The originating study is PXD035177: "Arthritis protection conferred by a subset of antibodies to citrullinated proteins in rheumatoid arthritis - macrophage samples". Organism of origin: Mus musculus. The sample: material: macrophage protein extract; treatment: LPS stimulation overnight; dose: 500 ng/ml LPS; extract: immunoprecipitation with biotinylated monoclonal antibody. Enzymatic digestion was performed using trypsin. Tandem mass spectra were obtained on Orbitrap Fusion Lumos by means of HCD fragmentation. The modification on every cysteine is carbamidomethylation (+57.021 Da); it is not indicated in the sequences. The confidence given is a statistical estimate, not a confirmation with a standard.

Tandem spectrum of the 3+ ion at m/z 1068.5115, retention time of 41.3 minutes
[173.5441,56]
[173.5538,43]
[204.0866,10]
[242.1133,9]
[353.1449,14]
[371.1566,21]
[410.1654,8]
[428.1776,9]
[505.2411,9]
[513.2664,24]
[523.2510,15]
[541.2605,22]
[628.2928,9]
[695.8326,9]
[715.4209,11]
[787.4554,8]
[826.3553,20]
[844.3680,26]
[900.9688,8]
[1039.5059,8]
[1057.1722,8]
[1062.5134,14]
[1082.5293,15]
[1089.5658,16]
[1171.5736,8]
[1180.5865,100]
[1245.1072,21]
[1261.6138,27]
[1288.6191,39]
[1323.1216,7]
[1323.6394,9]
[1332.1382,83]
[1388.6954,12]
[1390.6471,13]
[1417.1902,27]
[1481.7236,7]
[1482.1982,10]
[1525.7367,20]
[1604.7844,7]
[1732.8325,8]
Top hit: GPSEGISSEPVSAATTQTLEGDSSEAGGQGIRK
Probability: 90%
Modifications: none
Molecular formula: C130H215N39O55
Precursor error: -3.1 ppm
Share of listed intensity explained: 77%
Bond coverage: 14 of 32
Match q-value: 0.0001
Protein match: G-protein coupled receptor 84 (Gpr84, Q8CIM5)
Residues: 249-281
Species: Mus musculus
Residues whose order the peaks leave open: G1-S3, P10-V11, S12-T16, T18-L19, G21-D22, S23-A26, G27-K33
Annotation: [(242.11, "b3"), (353.14, "b4-H2O"), (371.16, "b4"), (410.17, "b5-H2O"), (428.18, "b5"), (513.27, "a6"), (523.25, "b6-H2O"), (541.26, "b6"), (628.29, "b7"), (695.83, "y14++"), (715.42, "y7"), (826.36, "b9-H2O"), (844.37, "b9"), (1062.51, "precursor-H2O+++"), (1082.53, "y22++"), (1089.57, "y11"), (1171.57, "y24-H2O++"), (1180.59, "y24++"), (1245.11, "y25++"), (1261.61, "y13"), (1288.62, "y26++"), (1323.12, "y27-H2O++"), (1323.64, "y27-NH3++"), (1332.14, "y27++"), (1388.70, "y28++"), (1390.65, "y14"), (1417.19, "y29++"), (1481.72, "y30++"), (1604.78, "y16"), (1732.83, "y17")]